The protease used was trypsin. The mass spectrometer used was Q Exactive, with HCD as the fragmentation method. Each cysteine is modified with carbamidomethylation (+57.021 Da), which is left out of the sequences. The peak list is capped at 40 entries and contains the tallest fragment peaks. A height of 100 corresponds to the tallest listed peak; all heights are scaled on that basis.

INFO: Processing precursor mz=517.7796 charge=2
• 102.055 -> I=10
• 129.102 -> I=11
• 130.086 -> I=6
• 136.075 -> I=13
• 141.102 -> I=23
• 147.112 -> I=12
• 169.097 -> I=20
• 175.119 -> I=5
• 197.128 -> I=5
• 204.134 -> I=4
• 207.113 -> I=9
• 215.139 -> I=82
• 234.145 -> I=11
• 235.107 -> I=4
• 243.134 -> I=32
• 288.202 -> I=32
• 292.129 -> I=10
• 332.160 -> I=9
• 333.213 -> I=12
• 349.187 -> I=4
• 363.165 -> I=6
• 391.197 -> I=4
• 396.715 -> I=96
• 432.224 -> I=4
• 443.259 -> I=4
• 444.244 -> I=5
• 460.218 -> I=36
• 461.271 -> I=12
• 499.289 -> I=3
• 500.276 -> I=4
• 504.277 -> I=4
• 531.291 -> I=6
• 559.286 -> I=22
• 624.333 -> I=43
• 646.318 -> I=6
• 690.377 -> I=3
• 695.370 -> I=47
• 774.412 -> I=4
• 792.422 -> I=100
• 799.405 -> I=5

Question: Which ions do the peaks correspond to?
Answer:
imm. E	102.06
y1-H2O	129.10
y1-NH3	130.09
imm. Y	136.08
int(PA-CO)	141.10
y1	147.11
int(PA)	169.10
int(AY-CO)	207.11
a2	215.14
y2	234.15
int(AY)	235.11
b2	243.13
int(YQ)	292.13
int(PAY)	332.16
y3	333.21
int(AYQ)	363.17
int(YQV)	391.20
y7^2	396.72
y4-H2O	443.26
y4-NH3	444.24
int(PAYQ)	460.22
y4	461.27
int(PAYQV)	559.29
y5	624.33
int(PAYQVS)	646.32
y6	695.37
y7-H2O	774.41
y7	792.42

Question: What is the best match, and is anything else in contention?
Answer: LEPAYQVSK (prob. 0.99)